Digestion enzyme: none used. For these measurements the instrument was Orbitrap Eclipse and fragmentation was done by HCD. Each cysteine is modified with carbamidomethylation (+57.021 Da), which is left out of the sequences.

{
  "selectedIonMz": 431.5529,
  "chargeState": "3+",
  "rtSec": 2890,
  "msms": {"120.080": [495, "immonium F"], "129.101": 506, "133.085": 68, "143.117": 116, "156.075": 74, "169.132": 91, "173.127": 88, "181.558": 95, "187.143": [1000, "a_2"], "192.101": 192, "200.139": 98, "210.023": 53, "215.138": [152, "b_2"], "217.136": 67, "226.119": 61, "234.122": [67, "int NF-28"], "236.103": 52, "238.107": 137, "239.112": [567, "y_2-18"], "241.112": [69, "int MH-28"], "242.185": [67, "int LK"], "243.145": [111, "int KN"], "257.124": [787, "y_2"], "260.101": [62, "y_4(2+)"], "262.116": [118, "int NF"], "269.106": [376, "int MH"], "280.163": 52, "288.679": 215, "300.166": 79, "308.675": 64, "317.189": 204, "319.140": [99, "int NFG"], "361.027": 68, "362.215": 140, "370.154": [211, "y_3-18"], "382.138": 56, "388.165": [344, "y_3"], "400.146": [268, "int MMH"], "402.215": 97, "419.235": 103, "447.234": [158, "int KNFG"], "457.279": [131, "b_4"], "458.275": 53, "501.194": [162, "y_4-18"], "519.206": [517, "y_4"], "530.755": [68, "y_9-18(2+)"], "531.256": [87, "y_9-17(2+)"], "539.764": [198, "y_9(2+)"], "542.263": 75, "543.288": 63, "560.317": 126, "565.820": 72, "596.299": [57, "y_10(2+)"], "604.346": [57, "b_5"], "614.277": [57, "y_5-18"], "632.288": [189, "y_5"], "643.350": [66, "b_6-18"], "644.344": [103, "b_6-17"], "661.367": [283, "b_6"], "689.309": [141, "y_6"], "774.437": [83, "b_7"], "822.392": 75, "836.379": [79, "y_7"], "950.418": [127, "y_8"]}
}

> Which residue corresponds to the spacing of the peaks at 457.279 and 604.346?
Delta = 147.067; match: phenylalanine (F) (residue mass 147.068).

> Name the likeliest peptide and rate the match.
TLKNFGLMMHT (prob. 0.99)

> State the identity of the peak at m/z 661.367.
Peak m/z 661.367 -> b_6: the first 6 residues (TLKNFG), charge 1+.

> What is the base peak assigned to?
m/z 187.143 corresponds to a_2, i.e. the first 2 residues (TL), charge 1+, minus CO.